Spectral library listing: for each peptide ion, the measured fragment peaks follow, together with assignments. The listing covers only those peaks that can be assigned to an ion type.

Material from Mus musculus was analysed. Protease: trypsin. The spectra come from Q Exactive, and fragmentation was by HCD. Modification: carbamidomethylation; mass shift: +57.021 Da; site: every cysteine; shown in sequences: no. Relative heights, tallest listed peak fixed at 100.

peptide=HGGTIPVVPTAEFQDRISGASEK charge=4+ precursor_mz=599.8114
169.134,4 = int. PV-CO
171.113,7 = int. PT-CO
181.097,4 = int. PT-H2O
195.088,3 = b2
197.129,5 = int. PV
199.108,5 = int. PT
216.098,3 = int. GGT
252.135,3 = int. PTA-H2O
258.145,3 = y2-H2O
270.145,2 = int. PTA
282.151,20 = b6++
331.685,3 = b7++
353.156,6 = b4
363.192,5 = y3
399.188,4 = int. PTAE
438.247,4 = a5
448.230,13 = b5-H2O
466.242,54 = b5
491.247,3 = y5
545.938,34 = y15+++
563.300,4 = b6
578.279,4 = y6
619.313,7 = y11++
634.368,9 = a7
644.352,9 = b7-H2O
653.850,3 = b13++
662.363,58 = b7
683.834,6 = y12++
719.353,26 = y13++
733.438,4 = a8
743.421,5 = b8-H2O
760.872,5 = y14-H2O++
761.438,15 = b8
769.877,29 = y14++
809.398,9 = y15-H2O++
818.403,100 = y15++
847.463,5 = y8
867.938,7 = y16++
962.487,3 = y9
1090.552,3 = y10
1237.621,5 = y11
1366.660,2 = y12
1437.703,3 = y13
Confidence: confident, 99%

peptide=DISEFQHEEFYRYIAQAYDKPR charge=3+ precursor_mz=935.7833
201.123,74 = a2
217.083,11 = int. SE
229.119,34 = b2
272.173,7 = y2
298.141,8 = b3-H2O
316.151,10 = b3
400.268,100 = y3
427.182,8 = b4-H2O
445.196,7 = b4
720.314,7 = b6
749.396,6 = y6
772.401,6 = y12++
830.731,8 = y19+++
845.944,27 = y13++
859.743,68 = y20+++
872.889,10 = b13++
877.458,19 = y7
897.436,6 = y21+++
910.459,29 = y14++
929.429,7 = b14++
929.779,34 = prec-H2O+++
948.494,19 = y8
964.944,10 = b15++
974.983,28 = y15++
986.433,10 = b8
1043.513,74 = y16++
1107.540,24 = y17++
1146.021,8 = b18++
1181.084,54 = y18++
1203.540,45 = b19++
1245.602,11 = y19++
1246.104,22 = y19++ iso1
1289.130,51 = y20++
1289.622,88 = y20++ iso1
Confidence: confident, 99%

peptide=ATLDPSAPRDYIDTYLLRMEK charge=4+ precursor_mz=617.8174
173.093,20 = b2
185.092,8 = int. PS
187.145,17 = int. TL-CO
197.129,3 = int. TL-H2O
199.180,8 = int. LL-CO
201.124,7 = int. LD-CO
213.088,2 = int. DP
215.139,5 = int. TL
227.176,5 = int. LL
229.119,10 = int. LD
268.166,10 = b3-H2O
330.166,4 = int. TLD
401.205,5 = b4
476.770,4 = y7++
527.295,16 = y8++
563.298,6 = y4
584.805,3 = y9++
585.294,2 = b6
657.671,5 = y16+++
676.380,16 = y5
690.024,100 = y17+++
728.367,21 = y18+++
766.060,9 = y19+++
789.470,16 = y6
906.965,8 = y14++
942.497,5 = y15++
952.525,7 = y7
986.006,14 = y16++
1026.030,2 = y17-NH3++
1034.536,26 = y17++
1053.581,6 = y8
1168.598,9 = y9
Confidence: confident, 99%

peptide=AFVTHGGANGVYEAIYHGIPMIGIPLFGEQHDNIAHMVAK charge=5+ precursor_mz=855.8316
317.219,3 = y3
342.186,2 = int. IPM
399.206,10 = int. GIPM
448.262,2 = y4
512.291,3 = int. PMIGI
544.276,2 = int. PLFGE
556.282,2 = b5
585.318,5 = y5
602.971,37 = y16+++
656.356,4 = y6
672.335,2 = int. PLFGEQ
725.349,9 = y13++
741.376,2 = b8
798.884,26 = y14++
883.475,3 = y8
894.427,3 = b17++
894.941,5 = y16-H2O++
903.953,100 = y16++
912.436,6 = b10
922.942,16 = b18++
960.500,2 = y17++
960.996,3 = y17++ iso1
970.474,2 = b19-H2O++
979.483,54 = b19++
989.006,11 = y18++
998.507,3 = y9
1011.501,6 = b11
1045.549,3 = y19++
1088.883,3 = y29+++
1093.531,20 = b21++
1135.570,3 = y10
1150.070,3 = b22++
1150.574,5 = b22++ iso1
1159.601,3 = y21++
1170.085,3 = b23-NH3++
1178.585,51 = b23++
1221.629,4 = y34+++
1235.133,14 = b24++
1263.636,2 = y11
1487.736,3 = b15
1650.805,2 = b16
1957.978,3 = b19
Confidence: confident, 99%